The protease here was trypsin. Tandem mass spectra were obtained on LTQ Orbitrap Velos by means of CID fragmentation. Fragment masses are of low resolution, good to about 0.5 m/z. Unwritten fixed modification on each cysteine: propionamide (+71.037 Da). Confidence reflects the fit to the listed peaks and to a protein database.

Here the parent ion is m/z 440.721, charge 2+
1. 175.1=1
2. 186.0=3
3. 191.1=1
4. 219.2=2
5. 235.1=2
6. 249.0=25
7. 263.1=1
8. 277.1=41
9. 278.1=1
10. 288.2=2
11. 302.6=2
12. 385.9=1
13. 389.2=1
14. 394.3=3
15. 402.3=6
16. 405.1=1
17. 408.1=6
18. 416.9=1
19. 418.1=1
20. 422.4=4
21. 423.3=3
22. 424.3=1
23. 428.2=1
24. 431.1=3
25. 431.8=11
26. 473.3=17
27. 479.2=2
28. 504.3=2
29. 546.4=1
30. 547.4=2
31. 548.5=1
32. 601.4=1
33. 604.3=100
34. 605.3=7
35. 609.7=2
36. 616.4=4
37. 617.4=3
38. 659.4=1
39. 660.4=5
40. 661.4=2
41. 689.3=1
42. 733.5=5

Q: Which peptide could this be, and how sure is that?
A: {"FEMANIR": 0.99}

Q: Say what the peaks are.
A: 249.0 (a2), 277.1 (b2), 402.3 (y3), 408.1 (b3), 431.8 (p-H2O++), 473.3 (y4), 479.2 (b4), 604.3 (y5), 605.3 (y5 13C), 733.5 (y6)